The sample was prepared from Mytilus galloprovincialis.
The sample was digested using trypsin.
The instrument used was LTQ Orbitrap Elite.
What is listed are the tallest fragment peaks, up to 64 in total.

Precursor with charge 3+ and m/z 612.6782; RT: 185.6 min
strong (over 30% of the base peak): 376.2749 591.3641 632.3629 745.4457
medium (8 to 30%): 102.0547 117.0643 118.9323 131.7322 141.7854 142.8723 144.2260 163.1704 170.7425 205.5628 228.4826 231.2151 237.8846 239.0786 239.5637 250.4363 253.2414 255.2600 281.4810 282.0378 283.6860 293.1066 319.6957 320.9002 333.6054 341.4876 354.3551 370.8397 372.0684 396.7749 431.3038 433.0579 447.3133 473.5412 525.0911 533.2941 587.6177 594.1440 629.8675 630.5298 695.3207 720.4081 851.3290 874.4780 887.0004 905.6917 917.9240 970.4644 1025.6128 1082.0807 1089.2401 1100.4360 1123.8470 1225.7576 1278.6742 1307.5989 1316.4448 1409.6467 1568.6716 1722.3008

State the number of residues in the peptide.
Number of residues: 13.

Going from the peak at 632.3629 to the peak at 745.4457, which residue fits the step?
The residue matching the gap of 113.0828 is leucine or isoleucine (L/I), residue mass 113.0841.

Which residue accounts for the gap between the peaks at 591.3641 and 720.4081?
The distance between the peaks is 129.0440, which fits the residue mass of glutamate (E), 129.0426.

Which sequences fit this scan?
* [TMT6plex]-MTAVLEELESGAK[TMT6plex] - 0.99

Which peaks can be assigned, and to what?
102.05: imm E, 376.27: y1, 447.31: y2, 533.29: b3, 591.36: y4, 632.36: b4, 720.41: y5, 745.45: b5